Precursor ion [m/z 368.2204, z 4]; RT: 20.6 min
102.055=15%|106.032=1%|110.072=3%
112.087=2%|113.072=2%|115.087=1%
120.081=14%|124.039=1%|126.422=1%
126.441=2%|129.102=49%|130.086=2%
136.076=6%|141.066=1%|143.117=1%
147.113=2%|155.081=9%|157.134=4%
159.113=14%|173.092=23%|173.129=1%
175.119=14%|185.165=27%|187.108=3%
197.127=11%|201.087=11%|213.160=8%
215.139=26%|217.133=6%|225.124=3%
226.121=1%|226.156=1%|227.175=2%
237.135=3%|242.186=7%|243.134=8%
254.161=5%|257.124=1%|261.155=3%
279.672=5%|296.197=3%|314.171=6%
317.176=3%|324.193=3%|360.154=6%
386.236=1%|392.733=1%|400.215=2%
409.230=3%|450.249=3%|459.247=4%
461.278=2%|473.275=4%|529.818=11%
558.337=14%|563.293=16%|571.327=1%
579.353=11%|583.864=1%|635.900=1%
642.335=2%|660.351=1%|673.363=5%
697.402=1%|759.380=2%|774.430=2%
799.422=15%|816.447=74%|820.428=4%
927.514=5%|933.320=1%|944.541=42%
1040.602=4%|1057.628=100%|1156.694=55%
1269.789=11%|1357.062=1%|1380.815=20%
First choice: AELVLKPRPQYR
Confidence in the match: 0.99
Alternatives: none found
Calculated mass: 1468.8514 Da
Share of listed intensity explained: 70%
Backbone bonds with an ion: 7 of 11
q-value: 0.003
Stretches of unproven order: A1-E2, P7-R8, P9-Y11
Ion assignments: y(1) (175.119) | y(4) (563.293) | y(6) (816.447) | y(7) (944.541) | y(8) (1057.628) | y(9) (1156.694) | y(9)+++ (386.236) | y(10) (1269.789) | b(2) (201.087) | b(3) (314.171) | y(6)-NH3 (799.422) | y(6)-NH3++ (400.215) | y(7)-NH3 (927.514) | y(8)-NH3 (1040.602) | y(11)-H2O (1380.815) | b(10)-NH3++ (558.337) | a(2) (173.092) | int(LV-CO) (185.165) | int(LV) (213.160) | int(EL-CO) (215.139) | int(EL-H2O) (225.124) | int(PQ) (226.121) | int(KP) (226.156) | int(LK) (242.186) | int(EL) (243.134) | int(PR) (254.161) | int(PRPQY) (642.335) | Imm-E (102.055) | Imm-R-NH3 (112.087) | Imm-Y (136.076)

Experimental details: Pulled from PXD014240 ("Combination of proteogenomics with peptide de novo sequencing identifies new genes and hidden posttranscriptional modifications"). The sample derives from Sordaria macrospora. Mycelium ground in liquid nitrogen, buffer extraction, ethanol precipitation, trypsin or GluC digestion; fractionated peptides on Ultimate 3000 nanoLC with Q Exactive HF, or unfractionated on Orbitrap Fusion Lumos for label-free quantification and PRM; PEAKS searches. Experimental condition: strain: R19027 (wild type); genotype: wild type; genome: PRJNA391581; material: mycelium; time: 7 days; medium: BMM liquid medium; method: trypsin digestion, pH 8. Cleavage enzyme: trypsin.